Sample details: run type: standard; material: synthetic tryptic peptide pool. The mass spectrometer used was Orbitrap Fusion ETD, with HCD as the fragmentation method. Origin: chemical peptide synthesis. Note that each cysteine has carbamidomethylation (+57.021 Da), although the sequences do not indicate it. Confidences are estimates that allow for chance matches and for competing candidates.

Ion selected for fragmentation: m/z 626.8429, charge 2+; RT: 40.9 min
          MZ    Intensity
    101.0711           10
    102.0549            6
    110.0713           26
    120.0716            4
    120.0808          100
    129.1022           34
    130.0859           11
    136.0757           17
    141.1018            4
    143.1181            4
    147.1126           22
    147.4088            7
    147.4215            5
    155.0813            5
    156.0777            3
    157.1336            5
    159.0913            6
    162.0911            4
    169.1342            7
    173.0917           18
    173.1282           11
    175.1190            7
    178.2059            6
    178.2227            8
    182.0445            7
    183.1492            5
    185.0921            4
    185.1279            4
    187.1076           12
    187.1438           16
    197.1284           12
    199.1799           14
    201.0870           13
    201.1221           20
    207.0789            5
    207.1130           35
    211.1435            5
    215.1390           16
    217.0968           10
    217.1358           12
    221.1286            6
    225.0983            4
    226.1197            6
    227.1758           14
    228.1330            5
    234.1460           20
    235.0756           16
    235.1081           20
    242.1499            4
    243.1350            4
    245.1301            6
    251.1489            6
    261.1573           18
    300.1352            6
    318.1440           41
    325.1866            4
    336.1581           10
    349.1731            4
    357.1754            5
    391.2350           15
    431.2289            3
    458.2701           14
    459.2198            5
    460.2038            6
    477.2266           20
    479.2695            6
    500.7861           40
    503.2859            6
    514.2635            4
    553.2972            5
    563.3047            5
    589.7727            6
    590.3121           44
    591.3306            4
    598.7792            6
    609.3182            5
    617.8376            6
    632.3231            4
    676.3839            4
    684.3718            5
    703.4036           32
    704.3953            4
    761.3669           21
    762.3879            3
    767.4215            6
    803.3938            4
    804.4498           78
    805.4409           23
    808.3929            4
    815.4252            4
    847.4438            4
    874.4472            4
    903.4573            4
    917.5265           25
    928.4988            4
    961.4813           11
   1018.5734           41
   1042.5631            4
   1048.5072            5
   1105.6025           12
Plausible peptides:
#1 FSTLTLLQDSK | very high, 99%
Mods: none
Theoretical neutral mass: 1251.6711 Da
Precursor error: +0.1 ppm
Intensity explained: 60%
Observed mass: 1251.671 Da
Peptide ends: one end was not made by the enzyme
Order not fixed by the main ion series: none
Peaks accounted for: {"Imm-F": 120.0808, "y7": 804.4498, "y5": 590.3121, "b3-H2O": 318.1440, "y9": 1018.5734, "y9-H2O²⁺": 500.7861, "a2": 207.1130, "y1-H2O": 129.1022, "y6": 703.4036, "y8": 917.5265, "y7 M+1": 805.4409, "y1": 147.1126, "b2": 235.1081, "y4": 477.2266, "y2": 234.1460, "TL internal": 215.1390, "TL-CO internal": 187.1438, "LL internal": 227.1758, "LL-CO internal": 199.1799, "TL-H2O internal": 197.1284, "y10": 1105.6025, "y1-NH3": 130.0859, "b3": 336.1581, "Imm-Q": 101.0711, "b2-H2O": 217.0968, "p-H2O²⁺": 617.8376, "y4-NH3": 460.2038, "LQD internal": 357.1754, "y4-H2O": 459.2198, "y10²⁺": 553.2972, "y3": 349.1731, "LQ internal": 242.1499, "y6 M+1": 704.3953, "b4-H2O": 431.2289}